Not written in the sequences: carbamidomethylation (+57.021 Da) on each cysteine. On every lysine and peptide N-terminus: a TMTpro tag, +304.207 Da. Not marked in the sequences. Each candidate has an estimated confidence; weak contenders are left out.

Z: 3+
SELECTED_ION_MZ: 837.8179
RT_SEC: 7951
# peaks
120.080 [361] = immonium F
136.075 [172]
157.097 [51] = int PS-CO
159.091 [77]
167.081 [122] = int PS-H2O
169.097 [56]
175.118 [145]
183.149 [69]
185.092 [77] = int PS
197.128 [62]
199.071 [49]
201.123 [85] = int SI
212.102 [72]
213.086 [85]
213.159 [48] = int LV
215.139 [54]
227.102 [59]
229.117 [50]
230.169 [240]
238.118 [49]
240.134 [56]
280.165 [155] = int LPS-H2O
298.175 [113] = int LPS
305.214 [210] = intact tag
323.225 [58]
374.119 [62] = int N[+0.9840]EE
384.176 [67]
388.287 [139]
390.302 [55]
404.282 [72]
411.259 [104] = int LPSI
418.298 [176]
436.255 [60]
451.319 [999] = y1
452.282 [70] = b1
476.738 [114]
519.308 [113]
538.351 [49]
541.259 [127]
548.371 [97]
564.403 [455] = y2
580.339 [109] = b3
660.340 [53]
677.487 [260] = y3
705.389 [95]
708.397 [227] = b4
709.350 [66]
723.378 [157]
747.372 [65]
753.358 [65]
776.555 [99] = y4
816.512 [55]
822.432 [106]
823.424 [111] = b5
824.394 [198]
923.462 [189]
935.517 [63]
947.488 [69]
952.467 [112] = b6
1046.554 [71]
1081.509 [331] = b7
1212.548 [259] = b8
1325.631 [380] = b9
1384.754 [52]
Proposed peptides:
* FGAQN[+0.9840]EEMLPSILVLLK | 98%
Modifications: deamidation on N5
Mass error: +0.1 ppm
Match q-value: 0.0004
Organism: Mus musculus
Neutral mass: 2510.432 Da
Order not fixed by the main ion series: G2-A3, P10-L13

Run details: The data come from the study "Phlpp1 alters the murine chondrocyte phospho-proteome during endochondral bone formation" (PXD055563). The sample was sourced from Mus musculus. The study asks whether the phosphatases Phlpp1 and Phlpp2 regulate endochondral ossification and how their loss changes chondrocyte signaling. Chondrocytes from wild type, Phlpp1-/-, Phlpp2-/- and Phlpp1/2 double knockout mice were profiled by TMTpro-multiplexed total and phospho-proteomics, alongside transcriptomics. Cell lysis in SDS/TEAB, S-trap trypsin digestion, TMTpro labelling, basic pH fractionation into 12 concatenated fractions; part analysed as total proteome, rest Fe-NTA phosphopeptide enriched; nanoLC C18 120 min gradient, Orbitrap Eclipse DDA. Enzymatic digestion was performed using trypsin.